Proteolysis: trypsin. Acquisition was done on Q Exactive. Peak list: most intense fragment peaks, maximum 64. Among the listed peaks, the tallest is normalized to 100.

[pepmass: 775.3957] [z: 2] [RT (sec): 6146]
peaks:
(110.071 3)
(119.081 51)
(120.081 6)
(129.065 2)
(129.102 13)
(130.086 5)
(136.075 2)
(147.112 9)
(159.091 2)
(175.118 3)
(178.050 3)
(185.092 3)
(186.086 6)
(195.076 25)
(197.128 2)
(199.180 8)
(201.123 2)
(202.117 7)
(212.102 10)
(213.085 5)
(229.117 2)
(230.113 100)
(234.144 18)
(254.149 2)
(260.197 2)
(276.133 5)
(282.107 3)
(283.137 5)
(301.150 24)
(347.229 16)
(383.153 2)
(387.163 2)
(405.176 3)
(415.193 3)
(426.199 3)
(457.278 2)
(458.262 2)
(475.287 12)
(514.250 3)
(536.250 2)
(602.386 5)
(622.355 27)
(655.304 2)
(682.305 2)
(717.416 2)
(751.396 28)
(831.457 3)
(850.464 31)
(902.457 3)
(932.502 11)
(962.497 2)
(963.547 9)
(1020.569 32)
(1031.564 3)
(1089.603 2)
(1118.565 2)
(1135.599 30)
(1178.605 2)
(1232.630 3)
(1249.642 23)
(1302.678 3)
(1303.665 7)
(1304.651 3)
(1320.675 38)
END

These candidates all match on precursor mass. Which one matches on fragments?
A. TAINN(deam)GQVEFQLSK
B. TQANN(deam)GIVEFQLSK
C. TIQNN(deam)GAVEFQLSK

Option B, TQANN(deam)GIVEFQLSK. How many b and y ions does each candidate match? 7 for A, 15 for B and 7 for C.

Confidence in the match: 99%
Ions assigned: 147.112: y1, 234.144: y2, 347.229: y3, 475.287: y4, 622.355: y5, 751.396: y6, 850.464: y7, 963.547: y8, 1020.569: y9, 1135.599: y10, 1249.642: y11, 1320.675: y12, 230.113: b2, 301.150: b3, 415.193: b4, 129.102: y1-H2O, 130.086: y1-NH3, 457.278: y4-H2O, 458.262: y4-NH3, 1118.565: y10-NH3, 212.102: b2-H2O, 213.085: b2-NH3, 283.137: b3-H2O, 202.117: a2, 186.086: internal AN, 201.123: internal LS, 229.117: internal VE, 276.133: internal FQ, 387.163: internal EFQ-H2O, 405.176: internal EFQ, 120.081: F immonium